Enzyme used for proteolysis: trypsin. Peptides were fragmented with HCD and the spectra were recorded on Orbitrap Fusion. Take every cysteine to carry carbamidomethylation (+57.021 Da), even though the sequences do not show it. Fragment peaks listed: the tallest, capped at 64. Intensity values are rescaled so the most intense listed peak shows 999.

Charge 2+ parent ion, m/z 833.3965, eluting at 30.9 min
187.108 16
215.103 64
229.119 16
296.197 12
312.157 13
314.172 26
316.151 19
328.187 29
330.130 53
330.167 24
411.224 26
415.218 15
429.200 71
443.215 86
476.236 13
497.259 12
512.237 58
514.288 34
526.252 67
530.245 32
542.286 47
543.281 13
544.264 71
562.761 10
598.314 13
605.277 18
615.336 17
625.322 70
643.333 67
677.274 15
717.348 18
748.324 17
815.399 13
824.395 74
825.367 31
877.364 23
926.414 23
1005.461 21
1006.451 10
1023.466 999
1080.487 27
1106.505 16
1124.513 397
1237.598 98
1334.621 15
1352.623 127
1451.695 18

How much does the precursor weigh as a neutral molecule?
1664.778 Da. Working: subtract the proton mass 1.00728 from the m/z, then multiply by 2.

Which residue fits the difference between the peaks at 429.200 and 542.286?
With a residue mass of 113.084, leucine or isoleucine (L/I) matches the gap of 113.086.

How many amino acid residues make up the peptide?
15 amino acid residues.

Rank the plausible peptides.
{"VDVDLTPTGYEEAEK": "very high"}

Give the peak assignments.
[(476.236, "y(4)"), (605.277, "y(5) +E"), (825.367, "y(7) +GY"), (926.414, "y(8) +T"), (1023.466, "y(9) +P"), (512.237, "y(9)(2+)"), (1124.513, "y(10) +T"), (562.761, "y(10)(2+)"), (1237.598, "y(11) +L"), (1352.623, "y(12) +D"), (1451.695, "y(13) +V"), (215.103, "b(2) +VD"), (314.172, "b(3) +V"), (429.200, "b(4) +D"), (542.286, "b(5) +L"), (643.333, "b(6) +T"), (330.167, "y(3)-NH3"), (1005.461, "y(9)-H2O"), (1106.505, "y(10)-H2O"), (1334.621, "y(12)-H2O"), (717.348, "y(13)-H2O(2+)"), (625.322, "b(6)-H2O"), (187.108, "a(2)"), (514.288, "a(5)"), (615.336, "a(6)"), (824.395, "prec-H2O(2+)"), (229.119, "internal-DL"), (328.187, "internal-VDL"), (330.130, "internal-DVD"), (443.215, "internal-DVDL")]

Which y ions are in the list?
y4, y5, y7, y8, y9, y10, y11, y12 and y13.

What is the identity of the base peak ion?
At m/z 1023.466 the ion is y(9), which denotes the last 9 residues (PTGYEEAEK), charge 1+.

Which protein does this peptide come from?
2,3-bisphosphoglycerate-dependent phosphoglycerate mutase (gpmA, A0A0D8FVC7), residues 24 to 38.

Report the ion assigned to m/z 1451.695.
m/z 1451.695 is labelled y(13), which refers to the last 13 residues (VDLTPTGYEEAEK), charge 1+.